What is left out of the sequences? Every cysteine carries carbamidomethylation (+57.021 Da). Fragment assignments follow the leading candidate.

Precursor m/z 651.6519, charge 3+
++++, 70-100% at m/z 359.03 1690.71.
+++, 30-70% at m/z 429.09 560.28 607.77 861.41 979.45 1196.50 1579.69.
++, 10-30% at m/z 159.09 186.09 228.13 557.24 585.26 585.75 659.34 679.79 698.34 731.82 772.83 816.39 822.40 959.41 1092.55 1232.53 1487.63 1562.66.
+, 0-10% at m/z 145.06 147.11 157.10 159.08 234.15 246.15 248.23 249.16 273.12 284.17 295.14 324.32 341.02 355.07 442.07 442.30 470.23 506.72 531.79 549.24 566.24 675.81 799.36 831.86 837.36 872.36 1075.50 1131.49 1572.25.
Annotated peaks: y1 147.11, y2 284.17, y4 470.23, y5 585.26, y6 698.34, y7 861.41, b7 816.39, b8 979.45, b9 1092.55, y9-H2O^2+ 560.28, b7-NH3 799.36, b9-NH3 1075.50
Candidate: KPEQGFEYIYIDGEHK
Match probability: 0.99
Competing matches: none
Mods: none
Elemental formula: C90H129N21O28
Monoisotopic mass: 1951.9316 Da
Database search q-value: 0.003
Protein: Acetyl-CoA carboxylase (pod-2, H2L0M0)
Taxon: Caenorhabditis elegans
Precursor neutral mass: 1951.934 Da
Cleavage: one end was not made by the enzyme
Order taken from the database: K1-E7, G13-E14

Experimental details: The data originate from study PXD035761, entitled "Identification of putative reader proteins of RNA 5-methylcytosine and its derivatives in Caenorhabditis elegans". The sample was sourced from Caenorhabditis elegans. RNA pulldown study to find proteins that read 5-methylcytosine (m5C) and its oxidised derivatives (hm5C, hm5Cm, f5C) in C. elegans. Biotinylated RNA baits carrying modified cytosines in single-strand, double-strand and loop contexts were incubated with whole-worm lysates from gravid adults, with beads-only and unmodified-C baits as controls, in biological triplicate. Experimental condition: material: whole worm lysate, RNA bait pulldown; time: gravid adult; medium: NGM plates with E. coli HB101. enzyme=trypsin. The experiment used Q Exactive as its mass spectrometer. Where isotope peaks gave a fragment's charge, it was converted to its singly charged m/z.